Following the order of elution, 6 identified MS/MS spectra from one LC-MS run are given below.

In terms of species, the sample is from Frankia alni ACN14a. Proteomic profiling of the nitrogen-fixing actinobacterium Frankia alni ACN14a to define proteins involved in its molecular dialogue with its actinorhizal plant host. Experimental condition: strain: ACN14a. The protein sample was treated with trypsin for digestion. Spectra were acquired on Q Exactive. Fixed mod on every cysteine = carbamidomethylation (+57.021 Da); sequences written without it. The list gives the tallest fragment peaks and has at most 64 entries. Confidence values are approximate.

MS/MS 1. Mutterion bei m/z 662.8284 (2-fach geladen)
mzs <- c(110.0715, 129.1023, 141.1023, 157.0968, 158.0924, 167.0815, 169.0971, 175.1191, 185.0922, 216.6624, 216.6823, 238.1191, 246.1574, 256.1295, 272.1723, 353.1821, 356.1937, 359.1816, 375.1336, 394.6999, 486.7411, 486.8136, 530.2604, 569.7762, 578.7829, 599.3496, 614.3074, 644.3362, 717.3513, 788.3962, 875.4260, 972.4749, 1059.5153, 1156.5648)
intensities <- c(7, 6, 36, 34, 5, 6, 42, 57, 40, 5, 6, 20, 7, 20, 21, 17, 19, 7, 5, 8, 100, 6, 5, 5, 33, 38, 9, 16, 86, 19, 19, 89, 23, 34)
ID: PAPSPSAPAGTTDR
Estimated confidence: 99%
Chemical formula: C55H89N17O21
Calculated mass: 1323.6419 Da
Observed mass: 1323.642 Da
Residues whose order the peaks leave open: P8-D13
Explained peaks:
- 175.12: y1
- 717.35: y7
- 359.18: y7++
- 788.40: y8
- 394.70: y8++
- 875.43: y9
- 972.47: y10
- 486.74: y10++
- 1059.52: y11
- 530.26: y11++
- 1156.56: y12
- 578.78: y12++
- 614.31: y13++
- 169.10: b2
- 353.18: b4
- 158.09: y1-NH3
- 569.78: y12-H2O++
- 141.10: a2
- 157.10: int. PS-CO
- 167.08: int. PS-H2O
- 185.09: int. PS
- 238.12: int. APS-H2O
- 256.13: int. APS

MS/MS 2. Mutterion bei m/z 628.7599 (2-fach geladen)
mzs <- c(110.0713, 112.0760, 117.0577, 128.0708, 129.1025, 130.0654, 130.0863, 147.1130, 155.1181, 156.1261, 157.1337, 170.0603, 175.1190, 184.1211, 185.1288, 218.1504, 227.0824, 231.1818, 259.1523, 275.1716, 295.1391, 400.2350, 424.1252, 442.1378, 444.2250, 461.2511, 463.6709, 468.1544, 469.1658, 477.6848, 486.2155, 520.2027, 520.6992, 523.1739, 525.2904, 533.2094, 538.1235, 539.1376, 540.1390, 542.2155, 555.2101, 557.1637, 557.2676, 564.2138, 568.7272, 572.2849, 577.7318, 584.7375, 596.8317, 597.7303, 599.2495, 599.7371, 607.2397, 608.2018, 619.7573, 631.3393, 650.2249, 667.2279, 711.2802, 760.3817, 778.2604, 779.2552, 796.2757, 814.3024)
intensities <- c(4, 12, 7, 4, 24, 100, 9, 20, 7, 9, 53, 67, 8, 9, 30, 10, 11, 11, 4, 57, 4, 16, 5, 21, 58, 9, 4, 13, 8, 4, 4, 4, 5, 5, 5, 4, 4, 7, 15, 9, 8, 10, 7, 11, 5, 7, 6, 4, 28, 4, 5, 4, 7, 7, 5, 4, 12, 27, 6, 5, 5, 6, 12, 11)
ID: ALEGDKEWGAK, carrying an iron(III) ion in place of three protons (+52.911 Da) at an undetermined site
Estimated confidence: 90%
Observed mass: 1255.505 Da
Explained peaks:
- 147.11: y1
- 218.15: y2
- 275.17: y3
- 461.25: y4
- 185.13: b2
- 539.14: b5
- 667.23: b6
- 796.28: b7
- 129.10: y1-H2O
- 130.09: y1-NH3
- 444.23: y4-NH3
- 572.28: y5-H2O
- 778.26: b7-H2O
- 157.13: a2
- 619.76: precursor-H2O++

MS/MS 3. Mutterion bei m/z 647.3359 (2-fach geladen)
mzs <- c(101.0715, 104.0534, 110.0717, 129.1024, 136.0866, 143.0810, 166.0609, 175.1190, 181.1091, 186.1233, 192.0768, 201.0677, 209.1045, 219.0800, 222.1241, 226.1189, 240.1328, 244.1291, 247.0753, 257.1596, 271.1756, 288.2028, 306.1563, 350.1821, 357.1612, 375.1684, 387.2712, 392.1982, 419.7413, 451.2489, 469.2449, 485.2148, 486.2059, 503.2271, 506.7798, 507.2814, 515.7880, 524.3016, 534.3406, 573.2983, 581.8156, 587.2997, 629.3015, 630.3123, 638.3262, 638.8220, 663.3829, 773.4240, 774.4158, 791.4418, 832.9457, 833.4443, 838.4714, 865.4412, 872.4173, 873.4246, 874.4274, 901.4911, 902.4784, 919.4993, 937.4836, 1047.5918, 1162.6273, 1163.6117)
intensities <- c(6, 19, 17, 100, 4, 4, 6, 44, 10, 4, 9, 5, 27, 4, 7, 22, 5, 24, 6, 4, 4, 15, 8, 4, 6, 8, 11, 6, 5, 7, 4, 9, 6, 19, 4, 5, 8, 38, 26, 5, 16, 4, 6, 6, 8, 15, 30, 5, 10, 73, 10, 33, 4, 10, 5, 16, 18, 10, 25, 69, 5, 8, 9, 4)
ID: MDKQQEFVLR
Estimated confidence: 99%
Chemical formula: C56H92N16O17S
Calculated mass: 1292.6547 Da
Observed mass: 1292.657 Da
Residues whose order the peaks leave open: none
Explained peaks:
- 175.12: y1
- 288.20: y2
- 387.27: y3
- 534.34: y4
- 663.38: y5
- 791.44: y6
- 919.50: y7
- 1047.59: y8
- 524.30: y8++
- 1162.63: y9
- 581.82: y9++
- 247.08: b2
- 375.17: b3
- 503.23: b4
- 271.18: y2-NH3
- 773.42: y6-H2O
- 774.42: y6-NH3
- 901.49: y7-H2O
- 902.48: y7-NH3
- 451.25: y7-H2O++
- 515.79: y8-NH3++
- 573.30: y9-NH3++
- 357.16: b3-H2O
- 485.21: b4-H2O
- 486.21: b4-NH3
- 219.08: a2
- 638.33: precursor-H2O++
- 638.82: precursor-NH3++
- 244.13: int. DK
- 257.16: int. KQ
- 101.07: Q immonium
- 104.05: M immonium

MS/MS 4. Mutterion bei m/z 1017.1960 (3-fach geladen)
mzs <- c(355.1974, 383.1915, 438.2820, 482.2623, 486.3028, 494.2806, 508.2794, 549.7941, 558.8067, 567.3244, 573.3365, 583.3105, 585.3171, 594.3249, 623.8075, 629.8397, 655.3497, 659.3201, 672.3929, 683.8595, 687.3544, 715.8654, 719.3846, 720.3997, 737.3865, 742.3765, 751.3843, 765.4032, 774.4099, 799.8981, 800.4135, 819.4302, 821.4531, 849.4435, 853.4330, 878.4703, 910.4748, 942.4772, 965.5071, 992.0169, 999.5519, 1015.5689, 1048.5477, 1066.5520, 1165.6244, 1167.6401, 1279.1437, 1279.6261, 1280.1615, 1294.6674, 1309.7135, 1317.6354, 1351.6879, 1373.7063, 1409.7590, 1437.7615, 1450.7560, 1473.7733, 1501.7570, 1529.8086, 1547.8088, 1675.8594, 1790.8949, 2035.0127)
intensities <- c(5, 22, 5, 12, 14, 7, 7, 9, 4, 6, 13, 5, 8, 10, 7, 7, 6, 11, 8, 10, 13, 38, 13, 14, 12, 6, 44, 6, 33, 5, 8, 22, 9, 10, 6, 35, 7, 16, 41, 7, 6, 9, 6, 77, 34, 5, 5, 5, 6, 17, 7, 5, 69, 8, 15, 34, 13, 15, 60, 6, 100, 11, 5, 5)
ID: AIPRPHM[Oxidation]PVTAADGAPVGEVTSGTFSPTLR with an M+1 precursor
Estimated confidence: 99%
Chemical formula: C133H214N38O42S
Calculated mass: 3047.5499 Da
Observed mass: 3048.566 Da (M+1 peak)
Residues whose order the peaks leave open: A1-R4, P5-H6, P8-V9, P27-R30
Explained peaks:
- 486.30: y4
- 573.34: y5
- 720.40: y6
- 821.45: y7
- 878.47: y8
- 965.51: y9
- 1066.55: y10
- 1165.62: y11
- 583.31: y11++
- 1294.67: y12
- 1351.69: y13
- 1450.76: y14
- 1547.81: y15
- 774.41: y15++
- 1675.86: y17
- 1790.89: y18
- 438.28: b4
- 672.39: b6
- 819.43: b7
- 508.28: b9++
- 558.81: b10++
- 594.32: b11++
- 629.84: b12++
- 1373.71: b13
- 687.35: b13++
- 715.87: b14++
- 1501.76: b15
- 751.38: b15++
- 849.44: b17++
- 942.48: b19++
- 992.02: b20++
- 1048.55: y10-H2O
- 1529.81: y15-H2O
- 765.40: y15-H2O++
- 549.79: b10-H2O++
- 585.32: b11-H2O++
- 1437.76: b15-CH4SO
- 742.38: b15-H2O++
- 1473.77: a15
- 383.19: int. PVGE
- 482.26: int. PVGEV

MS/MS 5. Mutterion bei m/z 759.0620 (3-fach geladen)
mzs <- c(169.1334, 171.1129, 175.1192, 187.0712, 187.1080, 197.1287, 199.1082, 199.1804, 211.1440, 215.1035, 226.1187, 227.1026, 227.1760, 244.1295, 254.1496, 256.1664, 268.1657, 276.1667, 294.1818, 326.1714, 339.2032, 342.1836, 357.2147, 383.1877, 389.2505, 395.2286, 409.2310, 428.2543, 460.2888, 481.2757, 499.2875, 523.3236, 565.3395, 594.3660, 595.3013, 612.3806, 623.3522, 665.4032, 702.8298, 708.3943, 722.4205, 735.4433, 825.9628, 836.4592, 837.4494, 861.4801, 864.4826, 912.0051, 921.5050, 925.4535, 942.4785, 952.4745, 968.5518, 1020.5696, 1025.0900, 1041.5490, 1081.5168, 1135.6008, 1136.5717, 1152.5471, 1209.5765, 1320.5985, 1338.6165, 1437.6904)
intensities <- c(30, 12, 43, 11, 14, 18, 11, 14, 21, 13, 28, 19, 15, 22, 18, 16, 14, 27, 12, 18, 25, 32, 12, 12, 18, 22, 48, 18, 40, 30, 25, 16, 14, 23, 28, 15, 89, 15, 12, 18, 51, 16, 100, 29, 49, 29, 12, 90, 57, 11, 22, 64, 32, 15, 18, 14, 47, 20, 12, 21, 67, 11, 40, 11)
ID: AATLAALAGPVEGAEDDVYALTR with an M+1 precursor
Estimated confidence: 99%
Chemical formula: C99H160N26O35
Calculated mass: 2273.1539 Da
Observed mass: 2274.164 Da (M+1 peak)
Residues whose order the peaks leave open: A1-T3, L7-P10
Explained peaks:
- 175.12: y1
- 276.17: y2
- 389.25: y3
- 460.29: y4
- 623.35: y5
- 722.42: y6
- 837.45: y7
- 952.47: y8
- 1081.52: y9
- 1152.55: y10
- 1209.58: y11
- 1338.62: y12
- 1437.69: y13
- 244.13: b3
- 357.21: b4
- 428.25: b5
- 499.29: b6
- 1320.60: y12-H2O
- 226.12: b3-H2O
- 339.20: b4-H2O
- 481.28: b6-H2O
- 594.37: b7-H2O
- 665.40: b8-H2O
- 169.13: int. PV-CO
- 187.07: int. EG
- 187.11: int. DV-CO
- 197.13: int. PV
- 215.10: int. DV
- 254.15: int. GPV
- 256.17: int. LAA
- 326.17: int. PVE

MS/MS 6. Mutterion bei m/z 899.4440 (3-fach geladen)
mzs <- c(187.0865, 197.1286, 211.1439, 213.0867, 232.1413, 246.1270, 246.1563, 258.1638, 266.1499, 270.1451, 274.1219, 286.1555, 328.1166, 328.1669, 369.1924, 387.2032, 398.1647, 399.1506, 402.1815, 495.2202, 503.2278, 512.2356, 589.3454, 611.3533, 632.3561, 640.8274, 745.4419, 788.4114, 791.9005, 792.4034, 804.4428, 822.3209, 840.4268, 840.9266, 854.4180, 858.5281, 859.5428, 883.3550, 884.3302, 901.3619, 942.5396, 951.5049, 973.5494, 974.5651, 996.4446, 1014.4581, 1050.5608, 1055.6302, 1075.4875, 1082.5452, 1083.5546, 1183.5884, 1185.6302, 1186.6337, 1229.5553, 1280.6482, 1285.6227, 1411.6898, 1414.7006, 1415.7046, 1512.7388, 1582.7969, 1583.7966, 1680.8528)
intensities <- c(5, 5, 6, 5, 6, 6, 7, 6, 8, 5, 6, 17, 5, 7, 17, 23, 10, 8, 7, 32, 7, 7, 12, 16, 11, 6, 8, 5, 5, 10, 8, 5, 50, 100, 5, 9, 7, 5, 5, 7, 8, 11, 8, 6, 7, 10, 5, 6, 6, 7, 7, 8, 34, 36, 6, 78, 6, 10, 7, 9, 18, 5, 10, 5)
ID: CLQTPDGEIPPAGGDPDDLICLIAR with an M+3 precursor
Estimated confidence: 99%
Chemical formula: C114H185N31O40S2
Calculated mass: 2692.2837 Da
Observed mass: 2695.310 Da (M+3 peak)
Residues whose order the peaks leave open: C1-L2, P5-I9, P11-A12, G13-D15, P16-D17, C21-I23, A24-R25
Explained peaks:
- 246.16: y2
- 632.36: y5
- 745.44: y6
- 858.53: y7
- 973.55: y8
- 1185.63: y10
- 1414.70: y13
- 1582.80: y15
- 791.90: y15++
- 840.43: y16++
- 274.12: b2
- 402.18: b3
- 503.23: b4
- 1014.46: b9
- 883.36: b8-H2O
- 996.44: b9-H2O
- 246.13: a2
- 266.15: int. PPA
- 328.12: int. DPD
- 398.16: int. PAGGD
- 399.15: int. PDGE
- 495.22: int. PPAGGD
- 512.24: int. PDGEI
- 792.40: y15++ isotope
- 840.93: y16++ isotope
- 1186.63: y10 isotope
- 1415.70: y13 isotope
- 1583.80: y15 isotope